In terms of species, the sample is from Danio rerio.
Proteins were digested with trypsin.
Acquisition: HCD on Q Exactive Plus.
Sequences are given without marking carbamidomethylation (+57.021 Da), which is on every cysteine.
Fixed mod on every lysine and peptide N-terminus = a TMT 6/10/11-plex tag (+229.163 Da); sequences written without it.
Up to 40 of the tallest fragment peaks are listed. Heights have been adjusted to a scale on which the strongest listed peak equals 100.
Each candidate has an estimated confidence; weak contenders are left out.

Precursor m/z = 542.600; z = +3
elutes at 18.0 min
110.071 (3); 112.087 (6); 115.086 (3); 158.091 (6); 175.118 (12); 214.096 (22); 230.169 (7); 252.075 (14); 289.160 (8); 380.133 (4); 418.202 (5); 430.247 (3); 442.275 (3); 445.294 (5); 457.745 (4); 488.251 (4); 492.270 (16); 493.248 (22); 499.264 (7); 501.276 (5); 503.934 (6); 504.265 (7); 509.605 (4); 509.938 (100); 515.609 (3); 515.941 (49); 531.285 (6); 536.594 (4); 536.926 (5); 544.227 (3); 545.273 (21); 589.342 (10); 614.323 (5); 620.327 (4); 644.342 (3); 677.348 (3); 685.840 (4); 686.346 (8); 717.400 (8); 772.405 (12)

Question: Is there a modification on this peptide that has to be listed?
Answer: Yes. Modification list: phosphorylation on T7.

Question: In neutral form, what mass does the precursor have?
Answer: The calculation (m/z − 1.00728) × 3 returns 1624.778 Da.

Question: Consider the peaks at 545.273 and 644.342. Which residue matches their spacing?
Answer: The spacing of 99.069 matches valine (V), whose residue mass is 99.068.

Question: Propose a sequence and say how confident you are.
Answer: AEDVNRT[+79.9663]LEGGR
Match confidence: secure, 99%
Lower-ranked matches: nothing close

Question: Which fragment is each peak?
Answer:
509.94,precursor-H3PO4^3
545.27,b3
492.27,y9-H3PO4^2
175.12,y1
289.16,y3
230.17,whole tag
499.26,b7-H3PO4^2
531.29,y5
112.09,Imm-R-NH3
158.09,y1-NH3
418.20,y4
614.32,y6-H3PO4
536.93,precursor-NH3^3
620.33,b9-H3PO4^2
457.75,b6^2
536.59,precursor-H2O^3
644.34,b4
677.35,b11-H3PO4^2
430.25,b2

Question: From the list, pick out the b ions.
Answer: b2, b3, b4 and b6.

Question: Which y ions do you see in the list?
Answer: y1, y3, y4 and y5.

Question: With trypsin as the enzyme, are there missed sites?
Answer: Yes, 1; the enzyme did not cut after R6.

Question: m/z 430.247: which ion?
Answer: m/z 430.247 is assigned as b2, that is, the first 2 residues (AE), charge 1+.